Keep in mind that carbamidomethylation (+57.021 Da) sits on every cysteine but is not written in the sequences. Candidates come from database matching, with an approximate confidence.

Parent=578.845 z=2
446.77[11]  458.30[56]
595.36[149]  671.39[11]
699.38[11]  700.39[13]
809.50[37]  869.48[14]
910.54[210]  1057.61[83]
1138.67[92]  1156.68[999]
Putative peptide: VFTK(hib)HGLLR (confidence 0.90)
Mods: hydroxyisobutyrylation on K4 | Molecular formula: C54H89N15O13 | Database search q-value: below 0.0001 | Species: Mus musculus | Precursor neutral mass: 1155.675 Da | Order not shown by the fragments: G6-L7, L8-R9
Fragment ions: 446.77 = y7-H2O++, 458.30 = y4, 595.36 = y5, 671.39 = a5, 699.38 = b5, 809.50 = y6, 869.48 = b7, 910.54 = y7, 1057.61 = y8, 1156.68 = prec

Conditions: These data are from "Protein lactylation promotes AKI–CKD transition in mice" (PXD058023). The sample was taken from Mus musculus. Recorded for this sample: material: kidney. Digestion: trypsin. Run on timsTOF Pro. These are deconvoluted peaks, so an ion of higher charge, the precursor included, can appear at its 1+ m/z.